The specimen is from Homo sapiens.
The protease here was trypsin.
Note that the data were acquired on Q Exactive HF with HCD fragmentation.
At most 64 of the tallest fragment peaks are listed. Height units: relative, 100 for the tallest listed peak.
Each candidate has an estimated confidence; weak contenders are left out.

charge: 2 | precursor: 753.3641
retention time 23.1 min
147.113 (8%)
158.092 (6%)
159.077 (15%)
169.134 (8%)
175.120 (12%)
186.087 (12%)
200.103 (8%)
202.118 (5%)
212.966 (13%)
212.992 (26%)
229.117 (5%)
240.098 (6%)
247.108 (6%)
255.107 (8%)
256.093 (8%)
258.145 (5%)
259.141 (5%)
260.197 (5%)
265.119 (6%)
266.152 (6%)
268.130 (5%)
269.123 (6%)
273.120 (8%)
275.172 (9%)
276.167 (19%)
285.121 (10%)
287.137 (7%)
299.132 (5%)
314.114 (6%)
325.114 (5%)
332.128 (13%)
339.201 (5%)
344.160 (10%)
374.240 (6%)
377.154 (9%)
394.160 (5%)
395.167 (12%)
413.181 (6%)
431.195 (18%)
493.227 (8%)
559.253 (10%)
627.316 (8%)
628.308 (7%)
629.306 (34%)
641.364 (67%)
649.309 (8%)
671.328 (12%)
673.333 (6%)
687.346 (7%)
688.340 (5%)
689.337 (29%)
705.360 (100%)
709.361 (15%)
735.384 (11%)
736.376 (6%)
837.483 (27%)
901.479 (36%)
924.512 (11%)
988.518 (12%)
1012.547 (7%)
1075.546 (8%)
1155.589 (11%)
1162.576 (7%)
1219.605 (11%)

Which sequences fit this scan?
1. SAQGSSSPVPSM(ox)VQK (prob. 99%)

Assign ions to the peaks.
[(147.113, "y1+"), (275.172, "y2+"), (374.240, "y3+"), (705.360, "y6+"), (901.479, "y8+"), (988.518, "y9+"), (1075.546, "y10+"), (1162.576, "y11+"), (1219.605, "y12+"), (159.077, "b2+"), (287.137, "b3+"), (344.160, "b4+"), (431.195, "b5+"), (258.145, "y2-NH3+"), (641.364, "y6-CH4SO+"), (687.346, "y6-H2O+"), (688.340, "y6-NH3+"), (837.483, "y8-CH4SO+"), (924.512, "y9-CH4SO+"), (269.123, "b3-H2O+"), (413.181, "b5-H2O+"), (259.141, "a3+"), (255.107, "int. QGS-H2O"), (273.120, "int. QGS"), (332.128, "int. PSM(ox)"), (559.253, "int. PSM(ox)VQ"), (627.316, "int. PVPSM(ox)V")]

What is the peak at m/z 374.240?
m/z 374.240 is y3+: the last 3 residues (VQK), charge 1+.

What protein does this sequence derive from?
Nuclear pore complex protein Nup214 (NUP214, P35658), residues 651 to 665.

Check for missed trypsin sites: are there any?
The peptide contains none.